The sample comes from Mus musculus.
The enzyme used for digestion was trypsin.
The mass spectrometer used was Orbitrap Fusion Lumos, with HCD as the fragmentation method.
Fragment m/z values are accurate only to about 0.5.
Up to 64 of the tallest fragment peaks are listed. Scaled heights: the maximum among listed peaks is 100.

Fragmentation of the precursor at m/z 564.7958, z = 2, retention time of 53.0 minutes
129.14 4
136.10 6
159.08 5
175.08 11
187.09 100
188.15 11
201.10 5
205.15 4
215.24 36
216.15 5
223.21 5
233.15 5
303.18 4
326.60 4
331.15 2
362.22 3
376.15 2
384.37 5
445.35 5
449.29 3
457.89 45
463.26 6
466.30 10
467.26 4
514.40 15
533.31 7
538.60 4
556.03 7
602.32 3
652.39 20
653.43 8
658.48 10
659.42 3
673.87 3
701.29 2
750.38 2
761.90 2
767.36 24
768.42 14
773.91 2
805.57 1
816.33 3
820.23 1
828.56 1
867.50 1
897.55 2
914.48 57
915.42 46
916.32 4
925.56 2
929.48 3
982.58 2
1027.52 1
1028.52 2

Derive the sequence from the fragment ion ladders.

For precursor m/z 564.7958 and charge 2+: neutral mass 1127.577 Da.

y ladder, read from the C-terminal end, beginning with water plus a proton (19.018):
y1 175.08: +156.06 = R
y2 303.18: +128.10 = K/Q
y3 466.30: +163.12 = Y
y4 652.39: +186.09 = W
y5 767.36: +114.97 = D
y6 914.48: +147.12 = F
y7 1027.52: +113.04 = L/I
MH+ exceeds the last y ion by 101.06, corresponding to T

Stepping through the b ions from the N-terminus, beginning from a proton (1.007):
b2 215.24: +214.23 = a gap that may be D + V, or L/I + T (this step gives no order)
b3 362.22: +146.98 = F

The match is TLFDWYKR (calculated mass 1127.576 Da). The masses do not tell L from I or K from Q, so that choice is not read from the ladders.

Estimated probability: 99%
Explained peaks:
175.08 y1+
303.18 y2+
466.30 y3+
652.39 y4+
767.36 y5+
384.37 y5++
914.48 y6+
457.89 y6++
1027.52 y7+
514.40 y7++
215.24 b2+
362.22 b3+
750.38 y5-NH3+
187.09 a2+
136.10 immonium Y
159.08 immonium W
467.26 y3+ isotope
653.43 y4+ isotope
768.42 y5+ isotope